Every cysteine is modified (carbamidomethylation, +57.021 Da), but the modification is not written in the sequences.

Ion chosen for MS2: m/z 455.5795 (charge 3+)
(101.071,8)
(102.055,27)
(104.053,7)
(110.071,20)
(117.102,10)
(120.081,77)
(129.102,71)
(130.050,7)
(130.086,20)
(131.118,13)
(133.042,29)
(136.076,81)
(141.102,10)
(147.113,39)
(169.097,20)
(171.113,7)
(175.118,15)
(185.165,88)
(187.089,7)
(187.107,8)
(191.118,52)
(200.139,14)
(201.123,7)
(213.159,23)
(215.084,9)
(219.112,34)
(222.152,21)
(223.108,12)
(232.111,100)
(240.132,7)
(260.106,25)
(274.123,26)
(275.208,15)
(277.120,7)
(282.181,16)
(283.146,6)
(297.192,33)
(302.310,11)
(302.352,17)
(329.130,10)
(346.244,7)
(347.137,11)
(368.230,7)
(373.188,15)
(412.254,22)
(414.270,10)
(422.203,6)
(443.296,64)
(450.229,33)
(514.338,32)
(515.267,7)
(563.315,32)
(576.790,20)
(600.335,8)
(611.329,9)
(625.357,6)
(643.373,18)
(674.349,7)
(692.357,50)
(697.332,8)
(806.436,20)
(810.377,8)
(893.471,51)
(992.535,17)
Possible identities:
1. VLCVSYEAPAKK 99%
Precursor error: -0.2 ppm | Matched intensity: 49% | Measured neutral mass: 1363.717 Da | Order taken from the database: V1-L2
Annotated peaks:
m/z 102.055: Imm-E
m/z 129.102: y1-18
m/z 130.086: y1-17
m/z 133.042: Imm-C(cam)
m/z 136.076: Imm-Y
m/z 147.113: y1
m/z 185.165: a2
m/z 213.159: b2
m/z 222.152: y4(2+)
m/z 240.132: int(APA)
m/z 275.208: y2
m/z 297.192: int(PAK)
m/z 346.244: y3
m/z 347.137: int(CVS)
m/z 368.230: int(APAK)
m/z 373.188: b3
m/z 443.296: y4
m/z 514.338: y5
m/z 576.790: y10(2+)
m/z 625.357: y6-18
m/z 643.373: y6
m/z 806.436: y7
m/z 893.471: y8
m/z 992.535: y9

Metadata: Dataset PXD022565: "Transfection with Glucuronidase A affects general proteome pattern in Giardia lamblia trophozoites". Taxon: Giardia duodenalis assemblage B. Sample details: strain: WBC6; material: trophozoites; genotype: wild type (untransfected); medium: modified TYI-S-33. Proteins were cut into peptides with trypsin. Tandem mass spectra were obtained on Q Exactive HF by means of HCD fragmentation.